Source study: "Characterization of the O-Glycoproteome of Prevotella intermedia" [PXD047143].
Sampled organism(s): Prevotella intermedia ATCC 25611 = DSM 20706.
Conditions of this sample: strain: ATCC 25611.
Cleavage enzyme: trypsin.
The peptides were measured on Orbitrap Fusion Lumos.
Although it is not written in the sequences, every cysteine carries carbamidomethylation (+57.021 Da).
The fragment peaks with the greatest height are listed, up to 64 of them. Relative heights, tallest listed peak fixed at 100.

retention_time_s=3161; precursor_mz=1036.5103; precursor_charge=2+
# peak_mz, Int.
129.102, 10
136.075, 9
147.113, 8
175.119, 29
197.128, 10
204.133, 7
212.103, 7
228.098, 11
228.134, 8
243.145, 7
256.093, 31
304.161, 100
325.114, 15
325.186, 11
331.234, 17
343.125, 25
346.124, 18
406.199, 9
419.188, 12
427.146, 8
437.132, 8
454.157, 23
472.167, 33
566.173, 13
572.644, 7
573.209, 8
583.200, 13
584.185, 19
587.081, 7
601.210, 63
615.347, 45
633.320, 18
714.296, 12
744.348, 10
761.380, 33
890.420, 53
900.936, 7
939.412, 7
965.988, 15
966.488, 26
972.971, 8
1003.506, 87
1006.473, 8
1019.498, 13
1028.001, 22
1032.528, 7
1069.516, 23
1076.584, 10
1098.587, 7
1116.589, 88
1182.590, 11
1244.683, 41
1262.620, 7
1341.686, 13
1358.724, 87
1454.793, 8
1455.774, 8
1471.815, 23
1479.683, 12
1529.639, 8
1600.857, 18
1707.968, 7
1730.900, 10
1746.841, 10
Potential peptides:
1) [+26.0157]-DNSEEINKLLEQTLDER	85%
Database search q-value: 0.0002
Precursor neutral mass: 2071.006 Da
Order not shown by the fragments: T13-L14
Annotated peaks: 175.119 -> y1, 228.098 -> a2, 228.134 -> internal-IN, 243.145 -> internal-NK, 256.093 -> b2, 304.161 -> y2, 325.114 -> b3-H2O, 343.125 -> b3, 346.124 -> internal-SEE, 419.188 -> y3, 454.157 -> b4-H2O, 472.167 -> b4, 583.200 -> b5-H2O, 584.185 -> b5-NH3, 601.210 -> b5, 633.320 -> y5, 714.296 -> b6, 744.348 -> y6-NH3, 761.380 -> y6, 890.420 -> y7, 939.412 -> b8-NH3, 965.988 -> y16²⁺, 966.488 -> y16²⁺ iso1, 1003.506 -> y8, 1028.001 -> parent-NH3²⁺, 1069.516 -> b9, 1098.587 -> y9-H2O, 1116.589 -> y9, 1182.590 -> b10, 1244.683 -> y10, 1358.724 -> y11, 1454.793 -> y12-NH3, 1471.815 -> y12, 1600.857 -> y13